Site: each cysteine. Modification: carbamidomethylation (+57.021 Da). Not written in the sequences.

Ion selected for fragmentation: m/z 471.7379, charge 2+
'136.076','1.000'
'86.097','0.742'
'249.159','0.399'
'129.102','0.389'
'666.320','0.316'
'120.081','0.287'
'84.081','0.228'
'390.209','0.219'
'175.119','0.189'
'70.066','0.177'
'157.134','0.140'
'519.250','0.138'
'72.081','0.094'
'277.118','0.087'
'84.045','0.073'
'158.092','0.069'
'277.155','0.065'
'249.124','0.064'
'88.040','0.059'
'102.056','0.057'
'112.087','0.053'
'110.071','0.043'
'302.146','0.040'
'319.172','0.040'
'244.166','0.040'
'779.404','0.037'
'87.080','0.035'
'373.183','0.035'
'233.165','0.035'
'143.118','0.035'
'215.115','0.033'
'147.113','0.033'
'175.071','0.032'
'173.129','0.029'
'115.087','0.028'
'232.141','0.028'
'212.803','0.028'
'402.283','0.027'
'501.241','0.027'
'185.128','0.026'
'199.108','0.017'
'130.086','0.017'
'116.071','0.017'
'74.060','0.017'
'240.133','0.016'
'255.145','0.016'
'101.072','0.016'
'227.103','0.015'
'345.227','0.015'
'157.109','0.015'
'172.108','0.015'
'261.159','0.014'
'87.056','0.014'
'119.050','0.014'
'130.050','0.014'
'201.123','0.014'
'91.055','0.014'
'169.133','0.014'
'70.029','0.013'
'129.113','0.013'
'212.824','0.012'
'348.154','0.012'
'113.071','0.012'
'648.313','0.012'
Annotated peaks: 84.045 -> imm E-H2O, 86.097 -> imm L/I, 102.056 -> imm E, 112.087 -> imm R-NH3, 120.081 -> imm F, 129.113 -> imm R, 136.076 -> imm Y, 157.109 -> y1-H2O, 158.092 -> y1-NH3, 175.119 -> y1, 215.115 -> y2-NH3, 232.141 -> y2, 233.165 -> internal LF-CO, 249.124 -> internal FE-CO, 249.159 -> a2, 261.159 -> internal LF, 277.118 -> internal FE, 277.155 -> b2, 302.146 -> y3-NH3, 319.172 -> y3, 348.154 -> internal FEA, 373.183 -> y4-NH3, 390.209 -> y4, 501.241 -> y5-H2O, 519.250 -> y5, 648.313 -> y6-H2O, 666.320 -> y6, 779.404 -> y7
Candidate: YLFEASGR
Est. probability: 99%
Lower-ranked matches: none
Mods: none | Precursor mass error: +0.6 ppm | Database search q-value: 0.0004

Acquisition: Origin (species): Hyphomicrobium sp. MC8b. Sample conditions: strain: MC8b; material: cells; medium: mineral minimal medium; time: exponential phase; genome: PRJEB40967. The digest was prepared with trypsin. Acquisition was done on Q Exactive HF.